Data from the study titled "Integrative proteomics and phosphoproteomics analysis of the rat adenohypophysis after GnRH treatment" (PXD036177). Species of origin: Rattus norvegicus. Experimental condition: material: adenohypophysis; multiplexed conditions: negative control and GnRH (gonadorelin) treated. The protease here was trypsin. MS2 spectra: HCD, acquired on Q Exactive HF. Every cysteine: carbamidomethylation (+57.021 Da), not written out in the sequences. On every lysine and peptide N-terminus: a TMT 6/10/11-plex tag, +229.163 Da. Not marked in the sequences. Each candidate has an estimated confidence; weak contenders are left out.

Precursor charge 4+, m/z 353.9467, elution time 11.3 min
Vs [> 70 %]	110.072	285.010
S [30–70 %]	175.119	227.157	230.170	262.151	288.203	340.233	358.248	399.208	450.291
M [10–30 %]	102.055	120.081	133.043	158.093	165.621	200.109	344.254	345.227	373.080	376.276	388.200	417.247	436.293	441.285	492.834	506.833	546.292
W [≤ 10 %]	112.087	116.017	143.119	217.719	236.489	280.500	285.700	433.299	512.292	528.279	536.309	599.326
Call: RLAHCEELR, 99%
PTMs: only the fixed ones; Chemical formula: C56[13C]4H102N19[15N]O17S; Calculated mass: 1411.7557 Da; Precursor error: +1.4 ppm; Cleavages seen: 6 of 8
Peak assignments: 102.055 -> Imm-E | 110.072 -> Imm-H | 112.087 -> Imm-R-NH3 | 133.043 -> Imm-C(cam) | 158.093 -> y1-NH3 | 175.119 -> y1 | 230.170 -> tag ion | 236.489 -> b4+++ | 285.700 -> b3++ | 288.203 -> y2 | 345.227 -> b4-H2O++ | 417.247 -> y3 | 528.279 -> y4-H2O | 546.292 -> y4